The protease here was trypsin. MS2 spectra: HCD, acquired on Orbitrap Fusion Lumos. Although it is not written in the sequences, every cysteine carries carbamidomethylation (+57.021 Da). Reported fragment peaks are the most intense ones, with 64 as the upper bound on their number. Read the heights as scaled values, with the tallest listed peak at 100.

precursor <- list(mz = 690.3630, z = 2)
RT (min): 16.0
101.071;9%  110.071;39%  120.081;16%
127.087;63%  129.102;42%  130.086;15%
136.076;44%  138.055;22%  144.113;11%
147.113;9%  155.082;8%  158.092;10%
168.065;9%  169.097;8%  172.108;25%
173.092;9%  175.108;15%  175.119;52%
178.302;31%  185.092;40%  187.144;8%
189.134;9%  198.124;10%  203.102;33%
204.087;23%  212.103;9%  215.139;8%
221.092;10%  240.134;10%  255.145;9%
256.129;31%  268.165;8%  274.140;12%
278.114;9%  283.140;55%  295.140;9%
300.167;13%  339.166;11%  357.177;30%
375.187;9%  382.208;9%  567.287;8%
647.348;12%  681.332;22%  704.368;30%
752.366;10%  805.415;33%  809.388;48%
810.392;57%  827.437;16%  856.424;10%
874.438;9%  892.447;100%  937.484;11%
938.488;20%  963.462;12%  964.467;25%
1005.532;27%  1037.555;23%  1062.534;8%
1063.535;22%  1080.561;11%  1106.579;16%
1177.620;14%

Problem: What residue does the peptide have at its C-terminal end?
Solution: Arginine (R)

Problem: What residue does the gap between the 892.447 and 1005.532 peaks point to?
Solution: The observed gap, 113.085, agrees with the residue mass of leucine or isoleucine (L/I), 113.084.

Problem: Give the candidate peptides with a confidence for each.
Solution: TTATISTGGSSVAAR (prob. 0.99)

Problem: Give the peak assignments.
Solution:
| m/z | ion |
|---|---|
| 158.09 | y1-NH3+ |
| 175.11 | a2+ |
| 175.12 | y1+ |
| 185.09 | b2-H2O+ |
| 203.10 | b2+ |
| 256.13 | b3-H2O+ |
| 274.14 | b3+ |
| 300.17 | y3-NH3+ |
| 357.18 | b4-H2O+ |
| 375.19 | b4+ |
| 647.35 | y7+ |
| 704.37 | y8+ |
| 805.42 | y9+ |
| 874.44 | y10-H2O+ |
| 892.45 | y10+ |
| 1005.53 | y11+ |
| 1063.54 | b12+ |
| 1106.58 | y12+ |
| 1177.62 | y13+ |

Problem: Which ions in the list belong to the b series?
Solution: b2, b3, b4 and b12.

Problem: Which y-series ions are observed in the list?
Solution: y1, y7, y8, y9, y10, y11, y12 and y13.